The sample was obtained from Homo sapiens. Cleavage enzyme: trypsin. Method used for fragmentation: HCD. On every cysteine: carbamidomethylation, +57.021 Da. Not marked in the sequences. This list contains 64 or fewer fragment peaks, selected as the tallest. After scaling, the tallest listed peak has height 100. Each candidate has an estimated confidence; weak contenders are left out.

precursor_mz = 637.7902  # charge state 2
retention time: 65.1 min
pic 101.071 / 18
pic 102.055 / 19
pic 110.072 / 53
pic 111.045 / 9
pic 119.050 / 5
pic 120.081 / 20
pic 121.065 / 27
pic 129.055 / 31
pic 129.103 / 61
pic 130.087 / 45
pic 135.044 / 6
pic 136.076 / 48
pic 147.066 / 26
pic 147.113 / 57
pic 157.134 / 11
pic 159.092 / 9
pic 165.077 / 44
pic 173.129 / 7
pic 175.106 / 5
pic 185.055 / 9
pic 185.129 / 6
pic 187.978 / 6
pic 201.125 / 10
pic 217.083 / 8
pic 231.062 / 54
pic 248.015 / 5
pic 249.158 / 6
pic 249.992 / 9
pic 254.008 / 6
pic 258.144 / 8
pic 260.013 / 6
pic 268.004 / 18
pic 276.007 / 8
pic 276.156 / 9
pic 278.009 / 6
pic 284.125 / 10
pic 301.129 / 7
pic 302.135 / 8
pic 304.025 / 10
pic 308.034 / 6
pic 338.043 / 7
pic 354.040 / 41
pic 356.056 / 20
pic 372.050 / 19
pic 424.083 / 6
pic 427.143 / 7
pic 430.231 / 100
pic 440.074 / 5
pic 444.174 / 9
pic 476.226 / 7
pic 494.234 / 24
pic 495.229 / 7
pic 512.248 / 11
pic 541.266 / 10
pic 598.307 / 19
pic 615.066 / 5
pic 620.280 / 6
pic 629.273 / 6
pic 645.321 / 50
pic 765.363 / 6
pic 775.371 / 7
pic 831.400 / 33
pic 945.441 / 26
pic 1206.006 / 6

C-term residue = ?
Lysine [K].

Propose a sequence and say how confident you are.
N[Deamidated]DVNWSQPGEK, probability 0.99

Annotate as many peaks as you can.
101.071 Imm-Q; 102.055 Imm-E; 129.103 y1-H2O+; 130.087 y1-NH3+; 147.113 y1+; 159.092 Imm-W; 231.062 b2+; 258.144 y2-H2O+; 276.156 y2+; 284.125 internal-PGE; 302.135 a3+; 427.143 b4-NH3+; 430.231 y4+; 444.174 b4+; 541.266 y5-NH3+; 629.273 parent-NH3++; 645.321 y6+; 831.400 y7+; 945.441 y8+

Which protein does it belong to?
Phosphatidylinositol-binding clathrin assembly protein (PICALM, Q13492), residues 560 to 570.

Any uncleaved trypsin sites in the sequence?
None were missed.